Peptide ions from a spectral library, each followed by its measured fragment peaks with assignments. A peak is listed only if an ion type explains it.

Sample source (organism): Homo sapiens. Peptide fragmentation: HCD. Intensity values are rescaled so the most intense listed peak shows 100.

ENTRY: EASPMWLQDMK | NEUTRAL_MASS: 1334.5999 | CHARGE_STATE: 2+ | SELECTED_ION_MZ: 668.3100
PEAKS
(129.1037, 16%) <y1-H2O>,(130.0871, 10%) <y1-NH3>,(147.1135, 22%) <y1>,(173.0930, 30%) <a2>,(201.0886, 15%) <b2>
(270.1079, 16%) <b3-H2O>,(278.1549, 73%) <y2>,(288.1181, 17%) <b3>,(367.1622, 25%) <b4-H2O>,(415.1822, 21%) <PMW internal>
(521.2442, 22%) <y4>,(524.7525, 54%) <y8^2>,(634.3262, 79%) <y5>,(820.4042, 100%) <y6>,(951.4465, 62%) <y7>
(1048.4991, 100%) <y8>
Estimated confidence: 99%